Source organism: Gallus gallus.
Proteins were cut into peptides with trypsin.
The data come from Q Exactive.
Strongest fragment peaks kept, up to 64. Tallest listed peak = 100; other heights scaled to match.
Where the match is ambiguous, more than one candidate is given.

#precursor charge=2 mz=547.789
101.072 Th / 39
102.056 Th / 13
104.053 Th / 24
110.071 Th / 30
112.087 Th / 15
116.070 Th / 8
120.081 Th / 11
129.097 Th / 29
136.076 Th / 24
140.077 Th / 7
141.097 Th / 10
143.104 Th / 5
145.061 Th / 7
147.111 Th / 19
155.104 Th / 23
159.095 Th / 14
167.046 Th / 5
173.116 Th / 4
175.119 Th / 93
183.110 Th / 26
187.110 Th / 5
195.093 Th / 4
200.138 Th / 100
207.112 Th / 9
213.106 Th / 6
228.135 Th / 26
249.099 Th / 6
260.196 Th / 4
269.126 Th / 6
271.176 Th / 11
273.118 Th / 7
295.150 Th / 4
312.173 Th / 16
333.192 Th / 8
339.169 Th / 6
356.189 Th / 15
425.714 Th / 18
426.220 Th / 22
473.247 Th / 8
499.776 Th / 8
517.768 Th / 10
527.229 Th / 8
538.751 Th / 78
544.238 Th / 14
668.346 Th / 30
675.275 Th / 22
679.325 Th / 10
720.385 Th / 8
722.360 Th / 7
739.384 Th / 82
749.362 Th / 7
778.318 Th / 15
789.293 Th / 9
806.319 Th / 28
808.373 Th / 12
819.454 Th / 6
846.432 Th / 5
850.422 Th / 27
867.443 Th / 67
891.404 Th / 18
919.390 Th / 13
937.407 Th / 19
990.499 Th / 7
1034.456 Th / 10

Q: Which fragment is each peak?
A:
ion	m/z
y1	175.119
y3	426.220
y5	668.346
y6	739.384
y7	867.443
b2	228.135
b3	356.189
y2-NH3	295.150
y6-NH3	722.360
y7-NH3	850.422
y7-NH3++	425.714
b3-NH3	339.169
a2	200.138
Imm-Q	101.072
Imm-E	102.056
Imm-H	110.071
Imm-R-NH3	112.087

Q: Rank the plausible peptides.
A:
#1 NLQAELNHR, probability 0.99

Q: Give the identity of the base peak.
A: Peak m/z 200.138 -> a2: the first 2 residues (NL), charge 1+, minus CO.

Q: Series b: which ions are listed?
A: b2 and b3.

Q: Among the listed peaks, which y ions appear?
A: y1, y3, y5, y6 and y7.